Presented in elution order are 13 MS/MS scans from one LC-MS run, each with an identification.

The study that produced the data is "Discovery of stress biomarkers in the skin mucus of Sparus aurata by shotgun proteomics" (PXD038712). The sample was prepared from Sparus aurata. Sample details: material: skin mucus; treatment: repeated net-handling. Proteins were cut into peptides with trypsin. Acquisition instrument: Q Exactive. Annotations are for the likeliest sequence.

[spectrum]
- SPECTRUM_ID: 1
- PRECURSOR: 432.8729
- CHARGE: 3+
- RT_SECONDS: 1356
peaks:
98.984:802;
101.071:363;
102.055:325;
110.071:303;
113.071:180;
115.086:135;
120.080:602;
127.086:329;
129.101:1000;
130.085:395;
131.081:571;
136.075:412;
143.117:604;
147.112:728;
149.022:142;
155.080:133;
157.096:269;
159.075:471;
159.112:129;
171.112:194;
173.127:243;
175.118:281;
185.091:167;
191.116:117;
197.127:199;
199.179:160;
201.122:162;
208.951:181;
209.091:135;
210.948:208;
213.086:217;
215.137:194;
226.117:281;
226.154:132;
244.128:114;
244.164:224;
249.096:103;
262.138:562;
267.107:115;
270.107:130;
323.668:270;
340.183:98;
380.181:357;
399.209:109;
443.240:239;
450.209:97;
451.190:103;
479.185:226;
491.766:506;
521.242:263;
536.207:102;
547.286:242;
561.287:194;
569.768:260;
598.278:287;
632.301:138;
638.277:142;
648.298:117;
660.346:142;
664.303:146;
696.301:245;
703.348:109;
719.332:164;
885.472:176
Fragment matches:
147.112: y1 +K
262.138: y2 +D
561.287: y5 +EAV
660.346: y6 +V
399.209: y7^2 +H
521.242: y9^2 +DE
569.768: y10^2 +P
380.181: y10^3
598.278: y11^2 +G
159.075: b2 +TG
129.101: y1-18
130.085: y1-17
244.128: y2-18
131.081: a2
270.107: int(GPD)
479.185: int(PDEH)
102.055: immonium E
110.071: immonium H
Proposed peptide: TGPDEHVEAVDK
Probability: 99%
Explained intensity: 38%

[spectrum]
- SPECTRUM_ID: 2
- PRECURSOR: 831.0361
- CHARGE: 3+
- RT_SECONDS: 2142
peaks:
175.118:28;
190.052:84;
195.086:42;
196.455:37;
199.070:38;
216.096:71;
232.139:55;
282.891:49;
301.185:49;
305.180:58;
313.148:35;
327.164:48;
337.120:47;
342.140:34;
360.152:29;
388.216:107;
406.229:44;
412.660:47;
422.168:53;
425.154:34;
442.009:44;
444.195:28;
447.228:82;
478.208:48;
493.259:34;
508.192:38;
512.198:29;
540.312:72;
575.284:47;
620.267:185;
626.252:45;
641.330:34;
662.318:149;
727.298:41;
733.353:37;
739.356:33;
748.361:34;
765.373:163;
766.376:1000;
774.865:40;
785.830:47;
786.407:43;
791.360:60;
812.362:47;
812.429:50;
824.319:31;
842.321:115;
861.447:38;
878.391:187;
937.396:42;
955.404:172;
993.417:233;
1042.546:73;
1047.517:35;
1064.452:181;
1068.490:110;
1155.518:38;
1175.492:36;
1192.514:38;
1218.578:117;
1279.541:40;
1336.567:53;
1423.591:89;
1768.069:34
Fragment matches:
175.118: y1 +R
232.139: y2 +G
447.228: y4 +SQ
575.284: y5 +Q
662.318: y6 +S
791.360: y7 +E
878.391: y8 +S
993.417: y9 +D
1064.452: y10 +A
1192.514: y11 +Q
1279.541: y12 +S
1336.567: y13 +G
1423.591: y14 +S
195.086: b2 +GH
626.252: b6
727.298: b7 +T
842.321: b8 +D
955.404: b9 +L
478.208: b9^2
1068.490: b10 +L
1155.518: b11 +S
1175.492: y11-17
824.319: b8-18
412.660: b8-18^2
937.396: b9-18
Proposed peptide: GHESSQTDLLSGSQADSESQSQGR
Probability: 99%
Explained intensity: 40%
Another precursor seems to contribute: IGSSVGNADKLPTC[+57.0215]DK, charge 2, m/z 831.41; its peaks: y3 422.168, y5 620.267, y6 733.353, y7 861.447, b11 1042.546, y11 1218.578

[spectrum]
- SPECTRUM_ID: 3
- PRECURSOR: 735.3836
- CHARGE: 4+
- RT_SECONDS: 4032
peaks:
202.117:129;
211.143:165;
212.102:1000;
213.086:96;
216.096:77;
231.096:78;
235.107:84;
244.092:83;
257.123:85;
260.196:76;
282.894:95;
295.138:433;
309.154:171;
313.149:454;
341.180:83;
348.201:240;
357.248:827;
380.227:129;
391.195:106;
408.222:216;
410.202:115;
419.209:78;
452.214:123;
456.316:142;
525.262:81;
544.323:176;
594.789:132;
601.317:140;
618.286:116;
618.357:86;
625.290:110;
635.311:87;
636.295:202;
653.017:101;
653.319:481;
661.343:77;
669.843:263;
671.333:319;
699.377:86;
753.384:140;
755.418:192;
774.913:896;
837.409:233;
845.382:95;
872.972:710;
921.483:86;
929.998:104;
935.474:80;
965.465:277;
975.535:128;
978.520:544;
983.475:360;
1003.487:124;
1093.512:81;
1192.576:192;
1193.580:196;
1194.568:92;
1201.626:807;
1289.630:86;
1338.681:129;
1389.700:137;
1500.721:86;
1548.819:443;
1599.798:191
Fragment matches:
260.196: y2 +IK
357.248: y3 +P
456.316: y4 +V
975.535: y9
1201.626: y11 +PE
601.317: y11^2
1338.681: y12 +H
669.843: y12^2
1548.819: y14 +PL
774.913: y14^2
872.972: y16^2 +PV
929.998: y17^2 +N
978.520: y18^2 +P
231.096: b2 +ET
671.333: b6
983.475: b9 +PSQ
1194.568: b11 +PN
921.483: y17-17^2
213.086: b2-18
341.180: b3-18
525.262: b5-18
653.319: b6-18
837.409: b8-18
419.209: b8-18^2
965.465: b9-18
211.143: int(PL)
212.102: int(PN)
216.096: int(SQ)
295.138: int(PSQ-18)
309.154: int(PNP)
313.149: int(PSQ)
348.201: int(PLH)
408.222: int(PNPV)
410.202: int(PSQP)
544.323: int(PVPLH)
618.357: int(PNPVPL)
625.290: int(PSQPSQ)
Proposed peptide: ETKPSQPSQPNPVPLHPETSTTEVPIK
Probability: 90%
Explained intensity: 77%

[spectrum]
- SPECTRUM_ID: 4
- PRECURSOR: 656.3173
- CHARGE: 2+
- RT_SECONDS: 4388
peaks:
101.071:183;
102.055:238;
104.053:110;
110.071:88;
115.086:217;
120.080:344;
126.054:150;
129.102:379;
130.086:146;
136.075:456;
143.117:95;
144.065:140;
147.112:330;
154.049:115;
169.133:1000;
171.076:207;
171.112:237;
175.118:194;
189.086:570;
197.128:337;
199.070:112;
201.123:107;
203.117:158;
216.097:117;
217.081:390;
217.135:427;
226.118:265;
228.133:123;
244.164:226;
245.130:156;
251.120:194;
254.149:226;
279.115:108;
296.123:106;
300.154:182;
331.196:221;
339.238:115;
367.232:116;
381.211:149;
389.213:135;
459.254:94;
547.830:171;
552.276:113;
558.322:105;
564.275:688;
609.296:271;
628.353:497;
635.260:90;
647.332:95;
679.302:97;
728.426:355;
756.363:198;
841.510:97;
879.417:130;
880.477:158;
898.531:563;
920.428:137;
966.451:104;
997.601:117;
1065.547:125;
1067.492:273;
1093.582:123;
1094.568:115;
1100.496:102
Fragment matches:
175.118: y1 +R
564.275: y4 +PYE
679.302: y5 +D
879.417: y7 +SL
966.451: y8 +S
1067.492: y9 +T
245.130: b2 +LM
217.135: a2
102.055: immonium E
104.053: immonium M
136.075: immonium Y
Proposed peptide: LMTSSLDPYER
Probability: 99%
Explained intensity: 21%

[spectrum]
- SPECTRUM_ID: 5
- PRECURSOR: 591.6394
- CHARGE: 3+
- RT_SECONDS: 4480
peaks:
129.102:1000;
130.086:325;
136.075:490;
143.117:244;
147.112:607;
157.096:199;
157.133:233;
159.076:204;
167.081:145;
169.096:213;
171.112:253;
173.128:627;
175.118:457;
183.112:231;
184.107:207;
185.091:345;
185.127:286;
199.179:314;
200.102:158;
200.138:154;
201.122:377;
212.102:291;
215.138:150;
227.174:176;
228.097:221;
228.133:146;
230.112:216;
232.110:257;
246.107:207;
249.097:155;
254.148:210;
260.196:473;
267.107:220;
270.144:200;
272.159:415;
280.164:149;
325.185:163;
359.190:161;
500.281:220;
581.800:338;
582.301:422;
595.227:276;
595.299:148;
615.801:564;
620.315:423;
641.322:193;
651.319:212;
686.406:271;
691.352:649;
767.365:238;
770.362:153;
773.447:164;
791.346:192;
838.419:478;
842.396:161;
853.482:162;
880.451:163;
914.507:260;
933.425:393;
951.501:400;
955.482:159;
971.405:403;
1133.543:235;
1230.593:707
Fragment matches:
147.112: y1 +K
260.196: y2 +I
641.322: y5 +HED
770.362: y6 +E
933.425: y7 +Y
1133.543: y9 +SI
1230.593: y10 +P
615.801: y10^2
651.319: y11^2 +A
201.122: b2 +LS
359.190: b4 +SA
129.102: y1-18
130.086: y1-17
183.112: b2-18
270.144: b3-18
173.128: a2
228.097: int(SSA-18)
246.107: int(SSA)
254.148: int(SAL-18)
272.159: int(SAL)
136.075: immonium Y
Proposed peptide: LSSALAPSIYEHEDIK
Probability: 99%
Explained intensity: 42%

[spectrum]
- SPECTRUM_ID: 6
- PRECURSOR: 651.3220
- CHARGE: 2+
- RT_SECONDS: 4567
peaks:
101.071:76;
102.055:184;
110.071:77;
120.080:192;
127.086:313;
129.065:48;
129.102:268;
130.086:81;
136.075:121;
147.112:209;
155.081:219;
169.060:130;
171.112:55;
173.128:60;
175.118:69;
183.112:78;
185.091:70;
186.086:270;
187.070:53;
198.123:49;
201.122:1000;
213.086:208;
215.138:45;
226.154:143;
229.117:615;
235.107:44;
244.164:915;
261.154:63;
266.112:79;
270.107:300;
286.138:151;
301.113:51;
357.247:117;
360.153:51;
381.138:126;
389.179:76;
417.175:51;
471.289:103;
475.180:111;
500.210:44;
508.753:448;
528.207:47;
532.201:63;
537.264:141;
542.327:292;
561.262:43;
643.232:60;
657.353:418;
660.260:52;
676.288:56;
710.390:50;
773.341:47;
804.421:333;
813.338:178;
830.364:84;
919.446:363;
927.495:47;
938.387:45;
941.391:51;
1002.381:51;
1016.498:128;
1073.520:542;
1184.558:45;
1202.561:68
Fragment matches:
147.112: y1 +K
244.164: y2 +P
357.247: y3 +L
471.289: y4 +N
542.327: y5 +A
657.353: y6 +D
804.421: y7 +F
919.446: y8 +D
1016.498: y9 +P
508.753: y9^2
1073.520: y10 +G
537.264: y10^2
1202.561: y11 +E
229.117: b2 +VE
286.138: b3 +G
129.102: y1-18
130.086: y1-17
226.154: y2-18
1184.558: y11-18
813.338: b8-18
201.122: a2
127.086: int(GP-28)
155.081: int(GP)
169.060: int(EG-18)
185.091: int(PD-28)
186.086: int(AN)
187.070: int(EG)
213.086: int(PD)
270.107: int(GPD)
301.113: int(DAN)
360.153: int(PDF)
417.175: int(GPDF)
475.180: int(PDFD)
660.260: int(PDFDAN)
102.055: immonium E
120.080: immonium F
Proposed peptide: VEGPDFDANLPK
Probability: 99%
Explained intensity: 83%

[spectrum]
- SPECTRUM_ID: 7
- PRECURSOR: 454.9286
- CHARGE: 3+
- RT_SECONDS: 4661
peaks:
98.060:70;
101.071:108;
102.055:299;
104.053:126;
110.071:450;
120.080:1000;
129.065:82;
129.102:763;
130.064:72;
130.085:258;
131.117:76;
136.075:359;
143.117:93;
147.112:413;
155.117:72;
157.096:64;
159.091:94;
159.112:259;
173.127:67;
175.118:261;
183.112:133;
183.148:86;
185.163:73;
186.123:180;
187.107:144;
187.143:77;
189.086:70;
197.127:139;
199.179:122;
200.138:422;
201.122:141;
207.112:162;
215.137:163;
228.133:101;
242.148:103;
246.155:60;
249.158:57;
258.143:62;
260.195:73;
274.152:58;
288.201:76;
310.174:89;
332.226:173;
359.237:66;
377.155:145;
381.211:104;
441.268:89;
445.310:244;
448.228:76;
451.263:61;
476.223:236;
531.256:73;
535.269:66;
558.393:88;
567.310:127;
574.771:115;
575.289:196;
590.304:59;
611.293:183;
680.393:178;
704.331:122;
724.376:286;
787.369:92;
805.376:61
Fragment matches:
147.112: y1 +K
332.226: y3 +GK
445.310: y4 +I
558.393: y5 +L
377.155: b3 +[-17.0265]-QQH
476.223: b4 +V
575.289: b5 +V
704.331: b6 +E
805.376: b7 +T
129.102: y1-18
130.085: y1-17
787.369: b7-18
448.228: a4
101.071: immonium Q
102.055: immonium E
110.071: immonium H
Proposed peptide: [-17.0265]-QQHVVETLIGKK
Probability: 99%
Explained intensity: 36%

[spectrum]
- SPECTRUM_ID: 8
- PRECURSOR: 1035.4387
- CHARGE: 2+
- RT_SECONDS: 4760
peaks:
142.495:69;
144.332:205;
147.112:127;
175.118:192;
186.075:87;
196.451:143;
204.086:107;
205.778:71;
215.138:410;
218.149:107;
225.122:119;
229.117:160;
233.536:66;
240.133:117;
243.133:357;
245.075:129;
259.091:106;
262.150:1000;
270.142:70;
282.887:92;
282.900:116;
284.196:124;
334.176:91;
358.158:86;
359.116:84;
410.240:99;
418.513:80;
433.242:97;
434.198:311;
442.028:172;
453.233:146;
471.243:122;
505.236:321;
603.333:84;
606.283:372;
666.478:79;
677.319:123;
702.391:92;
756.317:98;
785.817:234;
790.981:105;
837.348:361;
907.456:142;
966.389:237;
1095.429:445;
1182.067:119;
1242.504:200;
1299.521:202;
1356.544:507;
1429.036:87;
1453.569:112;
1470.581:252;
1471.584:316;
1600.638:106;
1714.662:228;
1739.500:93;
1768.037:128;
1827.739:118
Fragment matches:
175.118: y1 +R
262.150: y2 +S
434.198: y4 +GD
505.236: y5 +A
606.283: y6 +T
677.319: y7 +A
837.348: y8 +C[+57.0215]
966.389: y9 +E
1095.429: y10 +E
1242.504: y11 +F
1299.521: y12 +G
1356.544: y13 +G
1470.581: y14 +N
1714.662: y16 +DE
1827.739: y17 +L
243.133: b2 +EI
471.243: b4 +LD
1453.569: y14-17
225.122: b2-18
453.233: b4-18
215.138: a2
229.117: int(LD)
245.075: int(DE)
259.091: int(EE)
358.158: int(LDE)
359.116: int(DEN)
1471.584: y14 isotope
Proposed peptide: EILDENGGFEEC[+57.0215]ATAGDSR
Probability: 99%
Explained intensity: 67%

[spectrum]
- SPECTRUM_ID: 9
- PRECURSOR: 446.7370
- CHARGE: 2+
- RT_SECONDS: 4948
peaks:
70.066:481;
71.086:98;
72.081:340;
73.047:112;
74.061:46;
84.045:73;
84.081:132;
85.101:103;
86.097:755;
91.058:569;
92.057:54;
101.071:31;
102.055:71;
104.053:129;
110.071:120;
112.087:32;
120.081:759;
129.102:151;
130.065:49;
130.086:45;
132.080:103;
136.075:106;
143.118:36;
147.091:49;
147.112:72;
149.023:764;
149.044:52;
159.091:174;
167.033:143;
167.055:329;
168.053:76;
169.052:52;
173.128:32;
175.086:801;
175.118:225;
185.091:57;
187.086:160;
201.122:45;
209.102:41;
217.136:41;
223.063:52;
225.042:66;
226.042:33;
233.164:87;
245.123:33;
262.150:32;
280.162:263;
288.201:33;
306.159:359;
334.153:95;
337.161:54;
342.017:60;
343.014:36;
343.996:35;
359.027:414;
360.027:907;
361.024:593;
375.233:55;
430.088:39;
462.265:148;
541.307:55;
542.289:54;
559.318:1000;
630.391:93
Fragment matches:
175.118: y1 +R
262.150: y2 +S
375.233: y3 +I
462.265: y4 +S
559.318: y5 +P
280.162: y5^2
334.153: b2 +FW
245.123: y2-17
541.307: y5-18
542.289: y5-17
306.159: a2
70.066: immonium P
86.097: immonium L/I
112.087: immonium R-17
120.081: immonium F
159.091: immonium W
Proposed peptide: FWPSISR
Probability: 98%
Explained intensity: 37%

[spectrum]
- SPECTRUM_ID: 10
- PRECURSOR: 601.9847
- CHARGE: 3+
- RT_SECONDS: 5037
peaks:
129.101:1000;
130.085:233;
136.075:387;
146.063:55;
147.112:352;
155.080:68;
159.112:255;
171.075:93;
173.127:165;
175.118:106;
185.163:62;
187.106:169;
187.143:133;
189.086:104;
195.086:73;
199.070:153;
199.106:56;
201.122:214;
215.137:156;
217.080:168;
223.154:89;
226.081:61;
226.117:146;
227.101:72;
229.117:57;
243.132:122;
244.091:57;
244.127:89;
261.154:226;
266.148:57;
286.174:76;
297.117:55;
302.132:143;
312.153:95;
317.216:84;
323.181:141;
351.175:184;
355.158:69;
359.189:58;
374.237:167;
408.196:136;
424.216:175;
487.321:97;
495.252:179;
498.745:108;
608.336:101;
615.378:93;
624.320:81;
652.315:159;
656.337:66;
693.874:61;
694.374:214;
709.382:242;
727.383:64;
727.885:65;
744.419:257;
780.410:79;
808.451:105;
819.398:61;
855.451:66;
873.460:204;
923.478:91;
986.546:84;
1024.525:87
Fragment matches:
147.112: y1 +K
261.154: y2 +N
424.216: y3 +Y
495.252: y4 +A
608.336: y5 +L
709.382: y6 +T
808.451: y7 +V
923.478: y8 +D
1024.525: y9 +T
727.383: y13^2
351.175: b4
408.196: b5 +G
652.315: b7 +PF
780.410: b8 +K
498.745: b10^2 +TD
129.101: y1-18
130.085: y1-17
244.127: y2-17
323.181: a4
624.320: a7
286.174: int(TLA)
136.075: immonium Y
727.885: y13^2 isotope
Proposed peptide: GGVHGPFKTDVTLAYNK
Probability: 99%
Explained intensity: 49%

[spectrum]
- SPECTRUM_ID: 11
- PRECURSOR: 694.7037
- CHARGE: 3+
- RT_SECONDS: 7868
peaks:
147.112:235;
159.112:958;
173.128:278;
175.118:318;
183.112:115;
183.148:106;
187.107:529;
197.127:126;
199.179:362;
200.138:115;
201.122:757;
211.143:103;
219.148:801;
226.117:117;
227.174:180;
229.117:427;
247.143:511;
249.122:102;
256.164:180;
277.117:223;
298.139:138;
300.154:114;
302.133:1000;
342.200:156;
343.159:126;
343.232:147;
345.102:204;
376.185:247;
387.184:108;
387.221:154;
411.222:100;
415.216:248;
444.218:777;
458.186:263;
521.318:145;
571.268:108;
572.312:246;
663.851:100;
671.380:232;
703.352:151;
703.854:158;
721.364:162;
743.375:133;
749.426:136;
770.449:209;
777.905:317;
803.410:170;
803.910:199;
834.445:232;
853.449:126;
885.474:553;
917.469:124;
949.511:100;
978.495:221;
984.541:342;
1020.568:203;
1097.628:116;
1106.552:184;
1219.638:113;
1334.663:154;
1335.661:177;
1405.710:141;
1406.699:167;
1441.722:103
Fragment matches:
175.118: y1 +R
444.218: y4 +PGD
572.312: y5 +K
671.380: y6 +V
770.449: y7 +V
885.474: y8 +D
984.541: y9 +V
1097.628: y10 +L
663.851: y12^2 +ND
1441.722: y13 +D
721.364: y13^2
777.905: y14^2 +L
834.445: y15^2 +I
187.107: b2 +SV
302.133: b3 +D
415.216: b4 +I
159.112: a2
387.221: a4
199.179: int(II-28)
201.122: int(DI-28)
227.174: int(II)
229.117: int(DI)
342.200: int(DII)
343.159: int(LDN)
345.102: int(DND)
458.186: int(LDND)
Proposed peptide: SVDIILDNDLVDVVKPGDR
Probability: 90%
Explained intensity: 57%

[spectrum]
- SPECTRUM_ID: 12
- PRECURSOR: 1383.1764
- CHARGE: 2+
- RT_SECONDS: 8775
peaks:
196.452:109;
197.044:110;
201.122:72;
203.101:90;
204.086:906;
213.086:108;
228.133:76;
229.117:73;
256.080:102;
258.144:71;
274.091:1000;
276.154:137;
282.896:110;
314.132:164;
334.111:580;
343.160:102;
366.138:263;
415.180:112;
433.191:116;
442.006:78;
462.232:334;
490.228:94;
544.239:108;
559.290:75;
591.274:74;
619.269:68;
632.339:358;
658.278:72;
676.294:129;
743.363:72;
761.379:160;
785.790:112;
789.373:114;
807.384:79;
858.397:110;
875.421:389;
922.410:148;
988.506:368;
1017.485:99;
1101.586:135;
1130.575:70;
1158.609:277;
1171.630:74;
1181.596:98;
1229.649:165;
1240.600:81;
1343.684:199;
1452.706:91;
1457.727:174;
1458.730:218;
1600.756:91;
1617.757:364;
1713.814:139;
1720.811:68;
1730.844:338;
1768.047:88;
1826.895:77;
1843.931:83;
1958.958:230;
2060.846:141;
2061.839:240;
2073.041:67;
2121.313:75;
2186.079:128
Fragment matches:
276.154: y2 +EK
462.232: y3 +W
632.339: y5 +GL
761.379: y6 +E
875.421: y7 +N
988.506: y8 +L
1101.586: y9 +I
1158.609: y10 +G
1229.649: y11 +A
1343.684: y12 +N
1457.727: y13 +N
1617.757: y14 +C[+57.0215]
1730.844: y15 +L
1843.931: y16 +I
1958.958: y17 +D
2186.079: y20 +GGI
203.101: b2 +TT
433.191: b4 +ET
807.384: b8
922.410: b9 +D
258.144: y2-18
743.363: y6-18
858.397: y7-17
1713.814: y15-17
1826.895: y16-17
314.132: b3-18
415.180: b4-18
619.269: b6-18
676.294: b7-18
789.373: b8-18
1017.485: b10-18
1130.575: b11-18
201.122: int(ID-28)
228.133: int(LN)
229.117: int(ID)
343.160: int(GGID)
1458.730: y13 isotope
Proposed peptide: TTETFGGIDILC[+57.0215]NNAGILNEGLWEK
Probability: 99%
Explained intensity: 55%

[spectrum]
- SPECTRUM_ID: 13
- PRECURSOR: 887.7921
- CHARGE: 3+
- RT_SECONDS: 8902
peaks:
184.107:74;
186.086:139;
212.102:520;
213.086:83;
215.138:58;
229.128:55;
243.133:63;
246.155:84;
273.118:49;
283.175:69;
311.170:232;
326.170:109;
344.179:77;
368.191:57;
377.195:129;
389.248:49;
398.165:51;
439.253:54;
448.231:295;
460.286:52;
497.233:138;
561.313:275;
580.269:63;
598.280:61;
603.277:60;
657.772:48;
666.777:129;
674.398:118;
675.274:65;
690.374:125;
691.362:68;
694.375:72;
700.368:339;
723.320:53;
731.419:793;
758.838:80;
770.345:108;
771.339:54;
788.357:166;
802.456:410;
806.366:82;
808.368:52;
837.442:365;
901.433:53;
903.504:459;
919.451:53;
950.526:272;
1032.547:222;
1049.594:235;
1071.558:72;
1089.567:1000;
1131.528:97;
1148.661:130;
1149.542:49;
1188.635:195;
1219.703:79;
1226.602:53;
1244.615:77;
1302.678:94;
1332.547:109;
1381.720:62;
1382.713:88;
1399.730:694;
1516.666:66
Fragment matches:
246.155: y2 +AR
377.195: y3 +M
448.231: y4 +A
561.313: y5 +I
674.398: y6 +L
731.419: y7 +G
802.456: y8 +A
903.504: y9 +T
1032.547: y10 +E
1089.567: y11 +G
1188.635: y12 +V
1302.678: y13 +N
1399.730: y14 +P
700.368: y14^2
186.086: b2 +GQ
273.118: b3 +S
806.366: b8
919.451: b9 +L
1149.542: b11 +ET
229.128: y2-17
1071.558: y11-18
1381.720: y14-18
1382.713: y14-17
691.362: y14-18^2
675.274: b7-18
788.357: b8-18
901.433: b9-18
1131.528: b11-18
1244.615: b12-18
184.107: int(PN-28)
212.102: int(PN)
215.138: int(TI)
243.133: int(LE)
311.170: int(PNV)
326.170: int(LET-18)
344.179: int(LET)
368.191: int(PNVG)
497.233: int(PNVGE)
598.280: int(PNVGET)
Proposed peptide: GQSSMTTILETLPNVGETAGLIAMAR
Probability: 99%
Explained intensity: 75%
Another precursor seems to contribute: KVGDDAEDQTASDLAVVLFETATLR, charge 3, m/z 888.78; its peaks: y3 389.248, y4 460.286, y6 690.374, y7 837.442, y8 950.526, y9 1049.594, y10 1148.661, y11 1219.703, b13 1332.547, b15 1516.666